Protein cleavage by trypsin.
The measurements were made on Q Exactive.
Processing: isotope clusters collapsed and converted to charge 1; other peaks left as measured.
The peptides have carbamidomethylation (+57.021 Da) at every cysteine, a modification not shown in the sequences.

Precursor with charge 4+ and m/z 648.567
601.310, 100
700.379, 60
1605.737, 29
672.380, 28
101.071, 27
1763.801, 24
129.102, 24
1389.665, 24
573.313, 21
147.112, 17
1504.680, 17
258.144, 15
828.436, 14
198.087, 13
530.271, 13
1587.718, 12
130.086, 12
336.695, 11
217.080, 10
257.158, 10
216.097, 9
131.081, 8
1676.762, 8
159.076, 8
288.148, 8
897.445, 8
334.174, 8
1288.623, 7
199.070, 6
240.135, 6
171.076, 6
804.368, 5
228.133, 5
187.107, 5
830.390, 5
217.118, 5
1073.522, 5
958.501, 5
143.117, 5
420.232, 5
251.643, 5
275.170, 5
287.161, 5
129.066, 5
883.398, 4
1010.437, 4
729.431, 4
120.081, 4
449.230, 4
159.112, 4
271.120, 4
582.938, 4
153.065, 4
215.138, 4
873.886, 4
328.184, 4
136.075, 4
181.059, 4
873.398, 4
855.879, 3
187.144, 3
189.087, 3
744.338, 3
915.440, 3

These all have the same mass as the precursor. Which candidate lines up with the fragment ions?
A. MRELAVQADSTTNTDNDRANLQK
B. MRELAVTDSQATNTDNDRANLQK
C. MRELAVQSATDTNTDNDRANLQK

C (MRELAVQSATDTNTDNDRANLQK). Matched b and y ions: 13 for A, 11 for B and 16 for C.

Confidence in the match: confident
Annotated peaks:
- 147.112: y1
- 275.170: y2
- 729.431: y6
- 958.501: y8
- 1073.522: y9
- 1288.623: y11
- 1389.665: y12
- 1504.680: y13
- 1605.737: y14
- 1676.762: y15
- 1763.801: y16
- 288.148: b2
- 530.271: b4
- 601.310: b5
- 700.379: b6
- 828.436: b7
- 129.102: y1-H2O
- 130.086: y1-NH3
- 257.158: y2-H2O
- 258.144: y2-NH3
- 744.338: y13-NH3++
- 1587.718: y14-H2O
- 830.390: y15-NH3++
- 873.398: y16-H2O++
- 873.886: y16-NH3++
- 271.120: b2-NH3
- 897.445: b8-H2O
- 449.230: b8-H2O++
- 573.313: a5
- 672.380: a6
- 131.081: internal SA-CO
- 159.076: internal SA
- 189.087: internal TD-CO
- 198.087: internal QS-H2O
- 199.070: internal TD-H2O
- 216.097: internal QS
- 217.080: internal TD
- 228.133: internal VQ
- 101.071: Q immonium